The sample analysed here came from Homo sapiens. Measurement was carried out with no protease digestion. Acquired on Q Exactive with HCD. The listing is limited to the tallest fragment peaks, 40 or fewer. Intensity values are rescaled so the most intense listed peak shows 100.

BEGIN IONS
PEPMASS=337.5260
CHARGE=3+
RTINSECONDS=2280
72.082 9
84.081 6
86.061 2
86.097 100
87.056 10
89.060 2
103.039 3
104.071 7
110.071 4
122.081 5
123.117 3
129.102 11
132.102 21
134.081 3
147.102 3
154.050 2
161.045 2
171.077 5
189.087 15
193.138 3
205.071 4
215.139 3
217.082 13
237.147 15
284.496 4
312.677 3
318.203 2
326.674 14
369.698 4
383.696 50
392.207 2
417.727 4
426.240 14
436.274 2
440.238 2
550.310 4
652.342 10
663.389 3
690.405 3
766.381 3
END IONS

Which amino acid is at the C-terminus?
Leucine or isoleucine, L/I.

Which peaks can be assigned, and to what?
86.097 → Imm-L/I
383.696 → b7++
132.102 → y1
189.087 → a2
326.674 → b6++
217.082 → b2
87.056 → Imm-N
652.342 → b6
72.082 → Imm-V
84.081 → Imm-K-NH3
110.071 → Imm-H
766.381 → b7
440.238 → b8++

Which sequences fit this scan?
{"SEKVAHNIL": "98%"}

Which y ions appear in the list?
y1.

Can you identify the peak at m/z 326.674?
For m/z 326.674, the assignment is b6++: the first 6 residues (SEKVAH), charge 2+.

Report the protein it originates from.
Spartin (SPART, Q8N0X7), residues 420 to 428.

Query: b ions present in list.
b2, b6, b7 and b8.